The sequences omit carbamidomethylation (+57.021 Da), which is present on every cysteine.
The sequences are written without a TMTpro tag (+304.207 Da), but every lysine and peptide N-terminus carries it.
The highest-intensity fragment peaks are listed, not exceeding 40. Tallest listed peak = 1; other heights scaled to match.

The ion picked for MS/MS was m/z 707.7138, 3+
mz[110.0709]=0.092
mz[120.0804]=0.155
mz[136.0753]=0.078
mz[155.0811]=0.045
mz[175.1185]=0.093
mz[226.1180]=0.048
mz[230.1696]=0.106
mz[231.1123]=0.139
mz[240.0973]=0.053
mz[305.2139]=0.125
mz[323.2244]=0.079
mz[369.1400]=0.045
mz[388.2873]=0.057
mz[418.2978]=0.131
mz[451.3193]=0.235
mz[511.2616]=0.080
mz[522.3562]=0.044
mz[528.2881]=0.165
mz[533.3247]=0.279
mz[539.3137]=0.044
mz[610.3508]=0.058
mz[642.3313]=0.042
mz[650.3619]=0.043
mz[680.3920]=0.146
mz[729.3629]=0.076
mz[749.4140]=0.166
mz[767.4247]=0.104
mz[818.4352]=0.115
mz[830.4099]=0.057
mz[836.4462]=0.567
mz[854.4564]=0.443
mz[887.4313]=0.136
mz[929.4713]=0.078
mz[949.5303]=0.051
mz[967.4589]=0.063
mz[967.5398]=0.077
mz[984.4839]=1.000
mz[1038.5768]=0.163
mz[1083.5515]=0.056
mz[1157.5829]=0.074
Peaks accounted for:
| m/z | ion |
|---|---|
| 120.0804 | Imm-F |
| 155.0811 | PG internal |
| 175.1185 | y1 |
| 226.1180 | PQ internal |
| 305.2139 | tag ion |
| 418.2978 | b1 |
| 511.2616 | y4-NH3 |
| 528.2881 | y4 |
| 533.3247 | b2 |
| 642.3313 | y5 |
| 680.3920 | b3 |
| 729.3629 | y6 |
| 749.4140 | b4-H2O |
| 767.4247 | b4 |
| 830.4099 | y7 |
| 836.4462 | b5-H2O |
| 854.4564 | b5 |
| 887.4313 | y8 |
| 949.5303 | b6-H2O |
| 967.4589 | y9-NH3 |
| 967.5398 | b6 |
| 984.4839 | y9 |
| 1038.5768 | b7 |
| 1083.5515 | y10 |
Peptide candidates:
* IDFSSIAVPGTSNPQQR, probability 99%
Elemental formula: C86[13C]7H150N24[15N]2O30; Calculated mass: 2120.1187 Da; Precursor error: +0.4 ppm; Share of listed intensity explained: 76%; From protein: Protein DDI1 homolog 2 (Ddi2, A2ADY9); Location: 94-110; Precursor neutral mass: 2120.120 Da

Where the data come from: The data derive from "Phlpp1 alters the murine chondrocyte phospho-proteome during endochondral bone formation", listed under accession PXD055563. Sample: Mus musculus. Sample conditions: material: chondrocytes; extract: total protein (unenriched); fraction: 01. Protease for the digest: trypsin. Source instrument: Orbitrap Fusion Lumos.